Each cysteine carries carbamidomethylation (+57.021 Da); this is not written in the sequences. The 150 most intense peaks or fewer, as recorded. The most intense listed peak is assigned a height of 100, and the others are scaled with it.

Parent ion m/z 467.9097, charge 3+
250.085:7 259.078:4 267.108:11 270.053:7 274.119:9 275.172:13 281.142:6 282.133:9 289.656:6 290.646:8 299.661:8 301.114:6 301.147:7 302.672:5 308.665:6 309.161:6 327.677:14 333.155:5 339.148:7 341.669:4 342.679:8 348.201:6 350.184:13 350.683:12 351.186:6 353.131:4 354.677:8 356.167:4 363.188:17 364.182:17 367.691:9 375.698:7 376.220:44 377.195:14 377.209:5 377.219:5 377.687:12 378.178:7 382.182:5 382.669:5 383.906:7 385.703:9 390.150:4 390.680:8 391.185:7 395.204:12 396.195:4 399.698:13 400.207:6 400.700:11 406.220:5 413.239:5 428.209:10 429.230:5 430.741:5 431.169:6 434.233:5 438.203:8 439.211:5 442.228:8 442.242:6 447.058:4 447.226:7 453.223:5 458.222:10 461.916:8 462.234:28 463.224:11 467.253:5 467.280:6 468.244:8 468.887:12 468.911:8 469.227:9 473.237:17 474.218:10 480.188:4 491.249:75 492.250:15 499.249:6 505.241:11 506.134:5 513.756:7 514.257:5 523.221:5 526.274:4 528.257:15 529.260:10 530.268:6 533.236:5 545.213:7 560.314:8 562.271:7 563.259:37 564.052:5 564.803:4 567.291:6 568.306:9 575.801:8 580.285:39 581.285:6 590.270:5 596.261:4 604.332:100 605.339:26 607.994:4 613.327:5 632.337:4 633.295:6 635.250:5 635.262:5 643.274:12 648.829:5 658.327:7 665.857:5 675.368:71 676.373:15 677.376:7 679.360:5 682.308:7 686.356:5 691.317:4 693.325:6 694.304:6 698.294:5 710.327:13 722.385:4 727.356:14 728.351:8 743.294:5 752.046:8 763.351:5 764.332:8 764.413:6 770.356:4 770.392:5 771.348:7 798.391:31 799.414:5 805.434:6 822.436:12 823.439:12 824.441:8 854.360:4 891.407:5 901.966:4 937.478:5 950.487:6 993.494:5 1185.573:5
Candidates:
1) KEHGQFALDTGAK	0.99
Modified residues: none; Theoretical neutral mass: 1400.7048 Da; Precursor error: +1.7 ppm; Explained intensity: 50%; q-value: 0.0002; Residues whose order the peaks leave open: K1-H3, G11-K13
Labelled peaks: 604.332 y6, 491.249 y5, 675.368 y7, 376.220 y4, 580.285 b5, 563.259 b5-NH3, 798.391 b7, 462.234 precursor-NH3+++, 605.339 y6 iso1, 473.237 y5-H2O, 364.182 b6++, 676.373 y7 iso1, 492.250 y5 iso1, 377.195 b3-H2O, 727.356 b6, 275.172 y3, 399.698 b7++, 710.327 b6-NH3, 395.204 b3, 823.439 y8 iso1, 822.436 y8, 505.241 b9-NH3++, 267.108 internal EH, 474.218 y5-NH3, 282.133 b5-NH3++, 290.646 b5++, 824.441 y8 iso2, 378.178 b3-NH3, 562.271 b5-H2O, 447.226 internal FALD, 513.756 b9++, 677.376 y7 iso2, 950.487 y9, 581.285 b5 iso1, 514.257 b9++ iso1, 333.155 internal GQF, 770.392 a7, 302.672 y6++

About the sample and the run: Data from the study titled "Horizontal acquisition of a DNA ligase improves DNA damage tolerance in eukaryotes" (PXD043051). The sample was prepared from Adineta vaga. Experimental condition: material: whole animal soluble protein extract. Protein cleavage by trypsin. The instrument was timsTOF Pro.